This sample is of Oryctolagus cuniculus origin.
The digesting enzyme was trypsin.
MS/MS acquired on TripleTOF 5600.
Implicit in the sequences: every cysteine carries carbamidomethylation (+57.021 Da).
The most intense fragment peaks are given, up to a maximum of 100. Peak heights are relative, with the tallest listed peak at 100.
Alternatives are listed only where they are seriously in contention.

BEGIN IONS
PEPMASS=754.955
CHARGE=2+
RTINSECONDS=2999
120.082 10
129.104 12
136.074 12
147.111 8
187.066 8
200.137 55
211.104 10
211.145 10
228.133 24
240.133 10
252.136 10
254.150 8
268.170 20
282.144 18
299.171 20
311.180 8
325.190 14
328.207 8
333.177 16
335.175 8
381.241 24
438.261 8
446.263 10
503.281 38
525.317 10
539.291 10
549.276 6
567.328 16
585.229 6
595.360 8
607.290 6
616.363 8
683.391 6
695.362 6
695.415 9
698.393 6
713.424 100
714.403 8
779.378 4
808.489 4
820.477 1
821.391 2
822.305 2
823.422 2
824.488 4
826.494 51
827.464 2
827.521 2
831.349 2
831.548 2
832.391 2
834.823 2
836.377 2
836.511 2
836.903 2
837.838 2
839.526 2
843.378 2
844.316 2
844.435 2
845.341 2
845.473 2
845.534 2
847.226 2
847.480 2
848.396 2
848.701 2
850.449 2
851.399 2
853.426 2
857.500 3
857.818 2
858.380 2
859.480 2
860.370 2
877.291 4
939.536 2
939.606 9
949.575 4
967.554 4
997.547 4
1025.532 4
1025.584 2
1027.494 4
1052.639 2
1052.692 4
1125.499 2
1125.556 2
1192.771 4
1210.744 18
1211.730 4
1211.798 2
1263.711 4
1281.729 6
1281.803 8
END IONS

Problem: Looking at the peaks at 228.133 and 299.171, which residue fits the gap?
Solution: The residue matching the gap of 71.038 is alanine (A), residue mass 71.037.

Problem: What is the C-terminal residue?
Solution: It is lysine (K).

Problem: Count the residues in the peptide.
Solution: The peptide has 15 residues.

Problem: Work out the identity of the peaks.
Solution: 147.111: y(1); 333.177: y(3); 446.263: y(4); 503.281: y(5); 616.363: y(6); 713.424: y(7); 826.494: y(8); 939.606: y(9); 1052.692: y(10); 1210.744: y(12); 1281.803: y(13); 228.133: b(2); 299.171: b(3); 695.415: y(7)-H2O; 808.489: y(8)-H2O; 211.104: b(2)-NH3; 282.144: b(3)-NH3; 200.137: a(2); 211.145: int LP

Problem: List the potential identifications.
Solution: NLAGTLILPLGIGEK
Estimated probability: 99%

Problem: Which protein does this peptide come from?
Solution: C1q domain-containing protein (LOC100352491, G1TZA1), residues 151 to 165.